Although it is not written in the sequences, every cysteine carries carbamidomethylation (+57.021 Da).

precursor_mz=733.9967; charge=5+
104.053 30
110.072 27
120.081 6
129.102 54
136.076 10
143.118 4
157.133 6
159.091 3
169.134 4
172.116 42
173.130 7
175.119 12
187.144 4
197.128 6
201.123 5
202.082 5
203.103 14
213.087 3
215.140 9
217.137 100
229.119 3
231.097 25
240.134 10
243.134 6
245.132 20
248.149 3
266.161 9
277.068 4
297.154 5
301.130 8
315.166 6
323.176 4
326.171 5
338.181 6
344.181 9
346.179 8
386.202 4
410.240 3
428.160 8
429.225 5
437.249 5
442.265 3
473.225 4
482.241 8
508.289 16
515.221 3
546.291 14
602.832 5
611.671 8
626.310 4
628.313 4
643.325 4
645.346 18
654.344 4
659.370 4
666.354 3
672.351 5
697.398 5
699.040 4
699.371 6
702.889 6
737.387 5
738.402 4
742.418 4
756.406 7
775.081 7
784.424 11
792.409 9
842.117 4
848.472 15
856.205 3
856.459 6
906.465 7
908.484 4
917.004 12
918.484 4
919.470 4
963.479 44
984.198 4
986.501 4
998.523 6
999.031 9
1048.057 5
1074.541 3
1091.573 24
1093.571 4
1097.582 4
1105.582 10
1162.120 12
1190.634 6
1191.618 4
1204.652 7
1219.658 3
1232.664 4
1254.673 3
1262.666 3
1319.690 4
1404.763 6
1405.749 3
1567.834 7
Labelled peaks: y1 +R 175.119 | y2 +Y 338.181 | y3 +V 437.249 | y4 +A 508.289 | y5 +H 645.346 | y5++ 323.176 | y6 +F 792.409 | y7 +N 906.465 | y8 +G 963.479 | y8++ 482.241 | y9 +K 1091.573 | y9++ 546.291 | y10 +I 1204.652 | y10++ 602.832 | y11++ +L 659.370 | y12 +S 1404.763 | y12++ 702.889 | y13 +Y 1567.834 | y13++ 784.424 | y14++ +K 848.472 | y15++ +H 917.004 | y15+++ 611.671 | y16++ +Y 998.523 | y17++ +V 1048.057 | y17+++ 699.040 | y18++ +D 1105.582 | y18+++ 737.387 | y19++ +I 1162.120 | y19+++ 775.081 | b2 +ML 245.132 | b3 +T 346.179 | y5-NH3 628.313 | y9-NH3 1074.541 | b16-H2O++ 908.484 | a2 217.137 | internal LT-CO 187.144 | internal LT-H2O 197.128 | internal SI 201.123 | internal NS 202.082 | internal TE-CO 203.103 | internal TE-H2O 213.087 | internal LT 215.140 | internal ID 229.119 | internal TE 231.097 | internal EL 243.134 | internal HK 266.161 | internal LNS-H2O 297.154 | internal YH 301.130 | internal LNS 315.166 | internal LTE-H2O 326.171 | internal LTE 344.181 | internal ALNS 386.202 | internal YHK 429.225 | internal LEKA 442.265 | internal TELE 473.225 | internal DVYH 515.221 | immonium M 104.053 | immonium H 110.072 | immonium F 120.081 | immonium Y 136.076 | y17+++ M+1 699.371 | y16++ M+1 999.031
Leading candidate: MLTELEKALNSIIDVYHKYSLIKGNFHAVYR (99%)
Modifications: none | Formula: C169H265N43O46S | Theoretical neutral mass: 3664.9440 Da | Precursor mass error: +0.9 ppm | Share of listed intensity explained: 72% | Backbone bonds with an ion: 21 of 30 | Source protein: Protein S100-A8 (S100A8, P05109) | Neutral mass: 3664.947 Da | Order not fixed by the main ion series: M1-L2, E4-I12

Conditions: The sample originates from Homo sapiens. Recorded for this sample: material: peripheral blood mononuclear cells; treatment: inflammatory stimulation; extract: cytoplasmic protein fraction; method: Q Exactive, shotgun LC-MS/MS. Enzyme: trypsin. The method of fragmentation was HCD.